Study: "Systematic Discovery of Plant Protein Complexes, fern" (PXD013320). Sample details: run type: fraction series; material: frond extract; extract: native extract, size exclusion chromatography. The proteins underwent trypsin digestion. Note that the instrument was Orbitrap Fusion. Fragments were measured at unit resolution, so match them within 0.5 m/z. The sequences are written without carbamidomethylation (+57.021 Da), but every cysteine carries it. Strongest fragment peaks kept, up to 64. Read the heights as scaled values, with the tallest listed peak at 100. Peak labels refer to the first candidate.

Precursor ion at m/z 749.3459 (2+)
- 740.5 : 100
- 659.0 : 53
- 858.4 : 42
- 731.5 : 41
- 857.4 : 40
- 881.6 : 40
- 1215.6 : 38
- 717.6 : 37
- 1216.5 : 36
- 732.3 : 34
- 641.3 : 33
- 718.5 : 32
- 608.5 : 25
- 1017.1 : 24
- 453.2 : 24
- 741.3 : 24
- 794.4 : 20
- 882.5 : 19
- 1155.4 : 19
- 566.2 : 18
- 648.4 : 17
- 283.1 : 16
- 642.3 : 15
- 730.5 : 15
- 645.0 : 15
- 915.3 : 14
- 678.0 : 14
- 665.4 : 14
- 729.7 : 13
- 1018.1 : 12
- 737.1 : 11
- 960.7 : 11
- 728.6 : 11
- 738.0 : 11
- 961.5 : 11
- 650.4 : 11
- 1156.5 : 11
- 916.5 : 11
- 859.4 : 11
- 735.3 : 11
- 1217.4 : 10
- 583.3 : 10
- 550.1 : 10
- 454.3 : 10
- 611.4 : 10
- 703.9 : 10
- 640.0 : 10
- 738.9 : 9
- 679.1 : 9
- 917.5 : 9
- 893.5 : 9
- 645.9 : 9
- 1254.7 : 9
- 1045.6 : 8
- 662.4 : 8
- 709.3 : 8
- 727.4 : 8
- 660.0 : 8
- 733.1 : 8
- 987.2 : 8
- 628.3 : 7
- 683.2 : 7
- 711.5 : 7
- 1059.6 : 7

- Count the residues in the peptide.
  13 amino acid residues.

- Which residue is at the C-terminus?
  Tyrosine (Y)

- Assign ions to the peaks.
  283.1 is y2, 628.3 is b5-NH3, 641.3 is y6, 642.3 is y6 isotope, 659.0 is b12++, 740.5 is precursor-H2O++, 857.4 is b7, 1059.6 is b9, 1215.6 is b11, 1216.5 is b11 isotope

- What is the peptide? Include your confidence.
  * HSEQYLVDSGVTY (99%)

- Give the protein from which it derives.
  NAD(P)-binding domain-containing protein (KP509_09G003700, A0A8T2TXJ9), residues 159 to 171.